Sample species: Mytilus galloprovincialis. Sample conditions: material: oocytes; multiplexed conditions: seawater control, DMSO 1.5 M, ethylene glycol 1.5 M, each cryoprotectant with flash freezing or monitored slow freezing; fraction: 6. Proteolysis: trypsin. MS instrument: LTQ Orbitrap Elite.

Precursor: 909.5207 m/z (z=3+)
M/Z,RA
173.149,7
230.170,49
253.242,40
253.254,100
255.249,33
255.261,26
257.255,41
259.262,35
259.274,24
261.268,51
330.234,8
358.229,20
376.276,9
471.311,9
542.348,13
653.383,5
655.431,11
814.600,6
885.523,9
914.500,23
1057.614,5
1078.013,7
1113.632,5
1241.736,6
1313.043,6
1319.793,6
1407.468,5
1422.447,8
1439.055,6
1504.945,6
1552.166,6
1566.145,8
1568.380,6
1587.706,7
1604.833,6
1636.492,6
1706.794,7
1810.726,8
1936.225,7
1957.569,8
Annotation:
376.28  y_1 +K[TMT6plex]
914.50  y_5
358.23  b_1 +[TMT6plex]-Q
471.31  b_2 +L
542.35  b_3 +A
655.43  b_4 +L
885.52  b_6 +ET
1113.63  b_8 +ID
330.23  a_1
230.17  intact tag
Putative peptide: [TMT6plex]-QLALETIDLNK[TMT6plex]DPYFMK[TMT6plex] - firm
Mods: a TMT 6/10/11-plex tag on the N-terminus, a TMT 6/10/11-plex tag on K11 and a TMT 6/10/11-plex tag on K17 | Theoretical neutral mass: 2725.5333 Da | Explained intensity: 24% | Bonds covered: 8 of 16 | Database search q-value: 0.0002